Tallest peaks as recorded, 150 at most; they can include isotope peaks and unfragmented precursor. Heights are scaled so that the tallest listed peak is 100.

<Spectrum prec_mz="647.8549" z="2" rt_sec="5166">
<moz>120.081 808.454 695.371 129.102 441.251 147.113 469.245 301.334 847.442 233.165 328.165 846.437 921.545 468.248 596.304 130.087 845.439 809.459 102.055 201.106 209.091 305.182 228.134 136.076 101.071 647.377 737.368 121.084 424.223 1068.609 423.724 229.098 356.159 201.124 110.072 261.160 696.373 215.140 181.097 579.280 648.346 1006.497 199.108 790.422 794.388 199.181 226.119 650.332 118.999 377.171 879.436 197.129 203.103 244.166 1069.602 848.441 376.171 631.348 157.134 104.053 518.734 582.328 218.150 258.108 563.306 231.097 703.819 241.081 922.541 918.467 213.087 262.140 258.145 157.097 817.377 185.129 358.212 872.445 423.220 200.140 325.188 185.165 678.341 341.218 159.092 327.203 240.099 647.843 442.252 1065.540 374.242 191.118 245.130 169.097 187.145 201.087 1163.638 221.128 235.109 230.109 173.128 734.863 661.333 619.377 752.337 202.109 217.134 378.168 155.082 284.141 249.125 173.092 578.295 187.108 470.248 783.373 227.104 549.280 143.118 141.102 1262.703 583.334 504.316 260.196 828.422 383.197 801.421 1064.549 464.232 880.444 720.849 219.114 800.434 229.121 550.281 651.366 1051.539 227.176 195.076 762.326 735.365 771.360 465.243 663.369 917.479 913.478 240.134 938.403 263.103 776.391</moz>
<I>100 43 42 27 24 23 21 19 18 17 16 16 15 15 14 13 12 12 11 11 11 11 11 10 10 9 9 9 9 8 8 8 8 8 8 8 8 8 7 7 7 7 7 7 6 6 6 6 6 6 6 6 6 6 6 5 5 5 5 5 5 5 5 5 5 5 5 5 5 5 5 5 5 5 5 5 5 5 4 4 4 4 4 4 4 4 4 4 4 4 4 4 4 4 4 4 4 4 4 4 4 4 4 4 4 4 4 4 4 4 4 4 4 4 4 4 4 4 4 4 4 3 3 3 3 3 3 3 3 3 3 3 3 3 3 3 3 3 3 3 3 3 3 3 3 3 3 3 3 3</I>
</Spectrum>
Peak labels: 147.113 y1, 218.150 y2, 305.182 y3, 468.248 y4, 596.304 y5, 695.371 y6, 808.454 y7, 921.545 y8, 1068.609 y9, 227.104 b2, 129.102 y1-18, 130.087 y1-17, 200.140 y2-18, 201.124 y2-17, 578.295 y5-18, 579.280 y5-17, 678.341 y6-17, 209.091 b2-18, 356.159 b3-18, 469.245 b4-18, 582.328 b5-18, 102.055 a1, 199.108 a2, 199.181 int. LL-28, 217.134 int. PF-28, 227.176 int. LL, 228.134 int. VQ, 233.165 int. FL-28, 245.130 int. PF, 261.160 int. FL, 341.218 int. LVQ, 358.212 int. PFL, 374.242 int. FLL, 101.071 Q immonium, 120.081 F immonium, 136.076 Y immonium, 121.084 F immonium isotope, 470.248 b4-18 isotope, 583.334 b5-18 isotope, 696.373 y6 isotope, 809.459 y7 isotope, 922.541 y8 isotope
Top hit: EPFLLVQYSAK
Posterior probability: 0.99
Alternatives: n/a
Modified residues: none
Monoisotopic mass: 1293.6969 Da
Matched intensity: 48%
Bond coverage: 9 of 10
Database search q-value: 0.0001
Protein match: Stannin (Snn, P61807)
Location: 58-68

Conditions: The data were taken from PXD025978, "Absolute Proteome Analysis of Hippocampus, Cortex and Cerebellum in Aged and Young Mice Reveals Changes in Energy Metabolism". The sample was prepared from Mus musculus. The sample: strain: C57BL/10J; extract: SDS lysate, MED FASP LysC and trypsin digest. Digest: trypsin. The instrument in this experiment was Q Exactive HF; ions were fragmented by HCD.